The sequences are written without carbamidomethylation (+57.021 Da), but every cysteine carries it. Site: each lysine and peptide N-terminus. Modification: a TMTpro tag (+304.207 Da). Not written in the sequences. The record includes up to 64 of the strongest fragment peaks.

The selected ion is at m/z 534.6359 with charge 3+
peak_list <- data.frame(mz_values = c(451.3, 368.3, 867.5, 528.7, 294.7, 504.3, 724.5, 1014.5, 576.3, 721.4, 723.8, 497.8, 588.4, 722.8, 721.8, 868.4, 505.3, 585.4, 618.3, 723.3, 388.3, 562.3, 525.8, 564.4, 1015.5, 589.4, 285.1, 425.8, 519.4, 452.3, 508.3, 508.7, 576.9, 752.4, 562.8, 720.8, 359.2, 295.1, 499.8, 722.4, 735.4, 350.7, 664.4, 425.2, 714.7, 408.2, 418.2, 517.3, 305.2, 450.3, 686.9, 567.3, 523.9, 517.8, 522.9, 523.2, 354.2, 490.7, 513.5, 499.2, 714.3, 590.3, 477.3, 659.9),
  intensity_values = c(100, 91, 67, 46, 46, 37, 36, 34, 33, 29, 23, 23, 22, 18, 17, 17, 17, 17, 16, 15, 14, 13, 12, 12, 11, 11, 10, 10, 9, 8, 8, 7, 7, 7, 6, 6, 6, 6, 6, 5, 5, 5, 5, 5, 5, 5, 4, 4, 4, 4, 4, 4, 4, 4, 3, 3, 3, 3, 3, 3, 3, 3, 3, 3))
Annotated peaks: 451.3 = y1; 867.5 = b5; 528.7 = parent-18^3; 294.7 = y2^2; 504.3 = a2; 1014.5 = b6; 576.3 = b7^2; 588.4 = y2; 868.4 = b5 iso1; 1015.5 = b6 iso1; 425.8 = y4^2; 452.3 = y1 iso1; 752.4 = b4; 735.4 = y3; 418.2 = b1
Match: LNGYDFHK (0.99)
Mods: only the fixed ones; Monoisotopic mass: 1600.8859 Da; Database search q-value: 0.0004; Source protein: Putative ABC transporter solute-binding protein (KY5_0887c, A0A291Q342); Position in protein: 205-212; Observed mass: 1600.886 Da; Order not shown by the fragments: N2-Y4

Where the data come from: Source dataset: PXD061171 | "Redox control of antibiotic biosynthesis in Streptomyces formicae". The biological material was derived from Streptomyces formicae. The sample: material: whole-cell biomass; medium: SFM agar; time: 5 days growth. Protease: trypsin. Run on Orbitrap Eclipse, fragmented with CID. Expect fragment mass errors of up to 0.5 m/z.